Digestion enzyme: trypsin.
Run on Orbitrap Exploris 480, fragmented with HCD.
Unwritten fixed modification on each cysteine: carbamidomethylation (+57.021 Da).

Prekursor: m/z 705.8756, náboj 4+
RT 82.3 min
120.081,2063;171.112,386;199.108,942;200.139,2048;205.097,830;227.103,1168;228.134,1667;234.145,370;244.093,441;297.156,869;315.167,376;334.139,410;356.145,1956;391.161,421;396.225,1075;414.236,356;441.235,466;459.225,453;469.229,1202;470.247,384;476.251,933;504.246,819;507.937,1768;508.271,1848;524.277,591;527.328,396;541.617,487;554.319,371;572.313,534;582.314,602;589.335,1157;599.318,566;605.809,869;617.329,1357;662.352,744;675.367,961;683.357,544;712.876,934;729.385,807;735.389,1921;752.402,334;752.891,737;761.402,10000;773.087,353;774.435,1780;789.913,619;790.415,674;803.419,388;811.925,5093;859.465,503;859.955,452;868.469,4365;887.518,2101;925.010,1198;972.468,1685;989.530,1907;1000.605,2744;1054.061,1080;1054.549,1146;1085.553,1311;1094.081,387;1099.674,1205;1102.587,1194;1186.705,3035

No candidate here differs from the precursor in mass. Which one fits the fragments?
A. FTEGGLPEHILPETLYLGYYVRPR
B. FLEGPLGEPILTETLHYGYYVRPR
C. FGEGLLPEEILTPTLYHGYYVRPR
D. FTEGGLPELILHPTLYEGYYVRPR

The answer is C.

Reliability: very strong, 99%
Ion assignments:
* 761.40 = y(12)++
* 811.93 = y(13)++
* 868.47 = y(14)++
* 120.08 = immonium F
* 356.15 = internal PEE
* 735.39 = y(18)+++
* 989.53 = y(16)++
* 508.27 = y(12)+++ iso1
* 507.94 = y(12)+++
* 972.47 = b(9)
* 617.33 = b(6)
* 1085.55 = b(10)
* 469.23 = internal LPEE
* 925.01 = y(15)++
* 1102.59 = y(18)++
* 227.10 = internal PE
* 589.34 = a(6)
* 1054.06 = y(17)++
* 199.11 = internal TP
* 712.88 = y(11)++
* 476.25 = a(5)
* 605.81 = y(9)++
* 205.10 = b(2)
* 504.25 = b(5)
* 662.35 = y(10)++
* 752.89 = y(12)-NH3++
* 582.31 = internal PEEIL
* 524.28 = y(8)++
* 599.32 = b(6)-H2O
* 683.36 = internal PEEILT
* 859.47 = y(14)-H2O++
* 541.62 = y(13)+++
* 859.96 = y(14)-NH3++
* 244.09 = internal GEG
* 391.16 = b(4)
* 334.14 = b(3)
* 803.42 = y(13)-NH3++
* 171.11 = internal GL
* 773.09 = y(19)+++
* 752.40 = y(12)-H2O++